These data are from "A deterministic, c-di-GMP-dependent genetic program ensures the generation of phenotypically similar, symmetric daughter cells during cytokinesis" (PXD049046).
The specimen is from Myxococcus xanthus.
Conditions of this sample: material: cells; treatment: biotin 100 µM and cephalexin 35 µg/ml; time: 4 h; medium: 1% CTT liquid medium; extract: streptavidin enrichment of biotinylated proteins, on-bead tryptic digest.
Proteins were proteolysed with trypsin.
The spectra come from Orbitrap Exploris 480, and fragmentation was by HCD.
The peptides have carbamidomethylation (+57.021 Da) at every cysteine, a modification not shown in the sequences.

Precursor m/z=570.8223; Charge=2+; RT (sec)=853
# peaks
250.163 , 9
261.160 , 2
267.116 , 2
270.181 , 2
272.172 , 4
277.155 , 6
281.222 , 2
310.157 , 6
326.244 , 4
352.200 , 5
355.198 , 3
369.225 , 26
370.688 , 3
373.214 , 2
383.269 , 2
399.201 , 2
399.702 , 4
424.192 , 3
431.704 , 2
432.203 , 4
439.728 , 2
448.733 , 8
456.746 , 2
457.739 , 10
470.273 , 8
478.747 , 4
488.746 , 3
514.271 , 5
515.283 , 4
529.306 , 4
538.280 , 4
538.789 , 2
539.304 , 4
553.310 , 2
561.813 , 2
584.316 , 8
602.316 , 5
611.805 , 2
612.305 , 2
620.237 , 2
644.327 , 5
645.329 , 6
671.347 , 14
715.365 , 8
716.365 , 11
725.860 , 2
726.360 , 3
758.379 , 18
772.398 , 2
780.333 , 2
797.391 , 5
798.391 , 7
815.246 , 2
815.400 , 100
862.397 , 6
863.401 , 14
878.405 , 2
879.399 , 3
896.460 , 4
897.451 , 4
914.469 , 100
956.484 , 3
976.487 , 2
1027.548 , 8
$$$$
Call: LLVGSSNTPPR
Certainty: 99%
Other possibilities: none close
Mods: none; Chemical formula: C49H85N15O16; Theoretical neutral mass: 1139.6299 Da; Mass error: +0.2 ppm; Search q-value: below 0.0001; Measured neutral mass: 1139.630 Da; Order not fixed by the main ion series: P10-R11
Identified fragments:
mz,ion
272.172,y2
369.225,y3
470.273,y4
584.316,y5
671.347,y6
758.379,y7
815.400,y8
914.469,y9
457.739,y9++
1027.548,y10
326.244,b3
383.269,b4
352.200,y3-NH3
370.688,y7-H2O++
797.391,y8-H2O
399.201,y8-H2O++
896.460,y9-H2O
897.451,y9-NH3
448.733,y9-H2O++
561.813,parent-H2O++
270.181,internal LVG